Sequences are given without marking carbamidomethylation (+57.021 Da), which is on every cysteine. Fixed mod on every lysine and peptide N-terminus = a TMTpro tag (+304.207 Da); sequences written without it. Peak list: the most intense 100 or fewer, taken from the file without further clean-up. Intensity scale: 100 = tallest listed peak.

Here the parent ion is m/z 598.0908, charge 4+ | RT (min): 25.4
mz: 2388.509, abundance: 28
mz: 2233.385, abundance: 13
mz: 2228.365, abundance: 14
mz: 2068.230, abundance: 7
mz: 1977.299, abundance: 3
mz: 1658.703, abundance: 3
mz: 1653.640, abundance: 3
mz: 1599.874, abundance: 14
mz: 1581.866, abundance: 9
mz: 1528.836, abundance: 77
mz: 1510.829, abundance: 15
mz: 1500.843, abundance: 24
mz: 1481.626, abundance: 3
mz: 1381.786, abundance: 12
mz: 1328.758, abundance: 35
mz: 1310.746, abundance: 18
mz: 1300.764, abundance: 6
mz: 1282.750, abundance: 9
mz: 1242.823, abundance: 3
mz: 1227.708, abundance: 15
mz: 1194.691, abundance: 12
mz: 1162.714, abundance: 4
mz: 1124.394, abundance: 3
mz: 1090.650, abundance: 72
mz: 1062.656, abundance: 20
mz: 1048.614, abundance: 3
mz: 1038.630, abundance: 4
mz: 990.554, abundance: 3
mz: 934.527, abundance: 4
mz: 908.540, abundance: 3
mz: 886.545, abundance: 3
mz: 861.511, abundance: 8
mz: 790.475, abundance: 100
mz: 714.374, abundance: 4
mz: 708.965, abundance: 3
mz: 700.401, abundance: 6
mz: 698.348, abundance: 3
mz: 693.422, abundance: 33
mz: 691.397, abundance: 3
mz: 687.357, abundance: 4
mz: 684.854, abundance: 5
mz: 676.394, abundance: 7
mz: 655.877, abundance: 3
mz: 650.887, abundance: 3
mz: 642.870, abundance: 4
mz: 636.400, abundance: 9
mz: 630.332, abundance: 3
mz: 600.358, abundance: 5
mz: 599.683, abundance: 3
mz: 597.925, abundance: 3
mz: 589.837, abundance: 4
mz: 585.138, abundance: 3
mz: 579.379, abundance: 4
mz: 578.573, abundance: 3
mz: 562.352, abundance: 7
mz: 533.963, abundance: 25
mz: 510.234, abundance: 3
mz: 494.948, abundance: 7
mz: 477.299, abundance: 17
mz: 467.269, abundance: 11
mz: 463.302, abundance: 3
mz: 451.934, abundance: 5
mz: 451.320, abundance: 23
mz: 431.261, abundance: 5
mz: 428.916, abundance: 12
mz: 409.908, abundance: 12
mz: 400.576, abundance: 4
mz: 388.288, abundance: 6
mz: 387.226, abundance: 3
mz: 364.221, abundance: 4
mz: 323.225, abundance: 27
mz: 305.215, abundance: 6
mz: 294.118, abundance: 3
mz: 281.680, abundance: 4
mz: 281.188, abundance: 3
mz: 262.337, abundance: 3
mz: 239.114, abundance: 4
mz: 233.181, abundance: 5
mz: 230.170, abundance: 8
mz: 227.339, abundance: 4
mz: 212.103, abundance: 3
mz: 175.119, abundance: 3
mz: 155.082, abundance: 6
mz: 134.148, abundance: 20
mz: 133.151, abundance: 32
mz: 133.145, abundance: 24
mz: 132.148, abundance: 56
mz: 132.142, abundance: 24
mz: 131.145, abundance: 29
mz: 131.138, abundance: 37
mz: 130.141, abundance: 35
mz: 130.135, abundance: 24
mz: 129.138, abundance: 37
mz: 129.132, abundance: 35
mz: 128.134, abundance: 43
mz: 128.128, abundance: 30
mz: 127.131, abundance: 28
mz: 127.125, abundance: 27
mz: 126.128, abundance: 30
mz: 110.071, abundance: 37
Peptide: SKEHHTAEAPGGQK
Confidence: secure, 99%
Modified residues: only the fixed ones
Formula: C85[13C]21H172N24[15N]6O31
Calculated monoisotopic mass: 2388.3331 Da
Precursor error: +0.4 ppm
Intensity explained: 82%
Source protein: Calmodulin-regulated spectrin-associated protein 2 (Camsap2, D4AEC2)
Position in protein: 202-215
Measured neutral mass: 2388.334 Da
Order not fixed by the main ion series: S1-E3
What each peak is: [(110.071, "imm(H)"), (126.128, "tag reporter"), (127.125, "tag reporter"), (127.131, "tag reporter"), (128.128, "tag reporter"), (128.134, "tag reporter"), (129.132, "tag reporter"), (129.138, "tag reporter"), (130.135, "tag reporter"), (130.141, "tag reporter"), (131.138, "tag reporter"), (131.145, "tag reporter"), (132.142, "tag reporter"), (132.148, "tag reporter"), (133.145, "tag reporter"), (133.151, "tag reporter"), (134.148, "tag reporter"), (155.082, "int(PG)"), (212.103, "int(PGG)"), (239.114, "int(HT)"), (281.680, "y2-NH3++"), (305.215, "intact tag"), (364.221, "b4+++"), (387.226, "y5-NH3++"), (409.908, "b5+++"), (431.261, "y6++"), (451.320, "y1"), (467.269, "b7+++"), (477.299, "b3++"), (533.963, "b9+++"), (562.352, "y2-NH3"), (579.379, "y2"), (636.400, "y3"), (655.877, "b6-H2O++"), (676.394, "y4-NH3"), (691.397, "b7-H2O++"), (693.422, "y4"), (700.401, "b7++"), (790.475, "y5"), (861.511, "y6"), (990.554, "y7"), (1062.656, "a4"), (1090.650, "b4"), (1227.708, "b5"), (1300.764, "a6"), (1310.746, "b6-H2O"), (1328.758, "b6"), (1381.786, "b7-H2O"), (1500.843, "a8"), (1510.829, "b8-H2O"), (1528.836, "b8"), (1581.866, "b9-H2O"), (1599.874, "b9")]

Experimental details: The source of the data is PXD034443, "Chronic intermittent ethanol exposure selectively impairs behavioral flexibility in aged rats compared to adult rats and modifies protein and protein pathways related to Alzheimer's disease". Species: Rattus norvegicus. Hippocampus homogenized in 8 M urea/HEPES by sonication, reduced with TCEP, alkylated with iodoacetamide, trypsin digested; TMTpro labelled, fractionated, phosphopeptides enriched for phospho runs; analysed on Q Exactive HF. The sample: material: hippocampus; time: young adult (8 weeks old at start); tmt mix: ethanol gavage and water gavage rats; fraction: 4. Protease for the digest: trypsin. Measurements were performed with Q Exactive HF as the instrument.